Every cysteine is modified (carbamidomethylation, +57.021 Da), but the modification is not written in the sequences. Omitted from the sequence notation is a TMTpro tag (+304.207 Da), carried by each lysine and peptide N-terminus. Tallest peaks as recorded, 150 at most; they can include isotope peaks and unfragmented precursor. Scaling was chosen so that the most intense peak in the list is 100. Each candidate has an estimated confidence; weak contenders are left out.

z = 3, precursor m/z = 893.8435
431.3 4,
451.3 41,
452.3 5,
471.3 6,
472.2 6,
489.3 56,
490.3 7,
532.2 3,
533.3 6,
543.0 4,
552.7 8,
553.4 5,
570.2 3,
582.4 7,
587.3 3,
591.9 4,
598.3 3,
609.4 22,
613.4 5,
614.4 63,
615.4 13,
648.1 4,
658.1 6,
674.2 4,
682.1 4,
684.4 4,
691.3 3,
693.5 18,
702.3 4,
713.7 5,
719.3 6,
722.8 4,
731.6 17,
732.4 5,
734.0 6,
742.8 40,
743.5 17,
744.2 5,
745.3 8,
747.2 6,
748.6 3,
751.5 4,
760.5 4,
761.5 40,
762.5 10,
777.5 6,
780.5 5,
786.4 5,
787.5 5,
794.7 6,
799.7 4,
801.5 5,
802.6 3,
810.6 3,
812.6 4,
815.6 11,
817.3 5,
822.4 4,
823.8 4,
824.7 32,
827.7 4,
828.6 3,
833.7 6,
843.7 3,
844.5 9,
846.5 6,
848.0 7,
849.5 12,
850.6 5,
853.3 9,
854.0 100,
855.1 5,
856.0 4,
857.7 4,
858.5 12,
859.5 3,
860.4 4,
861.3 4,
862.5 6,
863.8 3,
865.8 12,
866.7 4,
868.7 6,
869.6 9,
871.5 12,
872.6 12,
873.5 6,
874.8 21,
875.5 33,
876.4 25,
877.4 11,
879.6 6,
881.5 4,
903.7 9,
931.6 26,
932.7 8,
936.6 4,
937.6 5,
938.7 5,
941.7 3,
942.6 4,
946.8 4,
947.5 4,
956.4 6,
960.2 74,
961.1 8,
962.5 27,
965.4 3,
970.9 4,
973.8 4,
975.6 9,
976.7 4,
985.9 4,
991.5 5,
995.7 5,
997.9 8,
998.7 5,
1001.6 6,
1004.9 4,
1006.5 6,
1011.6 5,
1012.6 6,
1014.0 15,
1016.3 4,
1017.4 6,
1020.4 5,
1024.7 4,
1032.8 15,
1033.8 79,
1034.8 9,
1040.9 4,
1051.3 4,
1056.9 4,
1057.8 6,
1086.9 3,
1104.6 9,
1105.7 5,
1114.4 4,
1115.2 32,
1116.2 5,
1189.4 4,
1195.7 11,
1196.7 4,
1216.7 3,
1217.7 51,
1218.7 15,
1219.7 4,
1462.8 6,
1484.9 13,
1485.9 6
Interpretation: IDLTVEELPAVYTGLFYK
Estimated probability: 0.99
Elemental formula: C115[13C]14H201N21[15N]4O35; Theoretical neutral mass: 2678.5068 Da; Share of listed intensity explained: 44%; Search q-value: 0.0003; Taxon: Homo sapiens
Identified fragments: 1033.8 -> b16++, 960.2 -> b15++, 614.4 -> y2, 1217.7 -> b8, 451.3 -> y1, 742.8 -> b11++, 761.5 -> y3, 824.7 -> b12++, 1115.2 -> b17++, 931.6 -> y5, 609.4 -> b8++, 693.5 -> b10++, 1218.7 -> b8 isotope, 1032.8 -> y6, 615.4 -> y2 isotope, 1484.9 -> b11, 815.6 -> b12-H2O++, 1195.7 -> y7, 762.5 -> y3 isotope, 1104.6 -> b7, 903.7 -> b14++, 975.6 -> b6, 853.3 -> y12++, 932.7 -> y5 isotope, 846.5 -> b5, 1462.8 -> y10, 1485.9 -> b11 isotope, 533.3 -> b2, 452.3 -> y1 isotope, 1105.7 -> b7 isotope, 1196.7 -> y7 isotope, 976.7 -> b6 isotope

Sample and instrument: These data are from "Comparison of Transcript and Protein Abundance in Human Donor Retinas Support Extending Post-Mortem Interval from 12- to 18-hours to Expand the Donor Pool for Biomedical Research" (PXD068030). organism=Homo sapiens. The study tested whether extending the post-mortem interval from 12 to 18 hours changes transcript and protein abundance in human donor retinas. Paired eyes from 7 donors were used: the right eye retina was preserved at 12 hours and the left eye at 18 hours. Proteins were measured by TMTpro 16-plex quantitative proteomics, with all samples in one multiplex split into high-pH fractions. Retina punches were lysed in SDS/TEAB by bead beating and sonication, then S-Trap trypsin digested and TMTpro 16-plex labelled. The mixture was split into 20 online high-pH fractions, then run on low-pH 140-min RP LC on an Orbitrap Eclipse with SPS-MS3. Recorded for this sample: material: retina (macular punch inferior to fovea); mixed in multiplex: post-mortem interval 12 h and 18 h, 7 donors; fraction: high pH fraction 32% acetonitrile. The protease used was trypsin. Peptides were fragmented with CID and the spectra were recorded on Orbitrap Eclipse. Fragment tolerance: 0.5 m/z.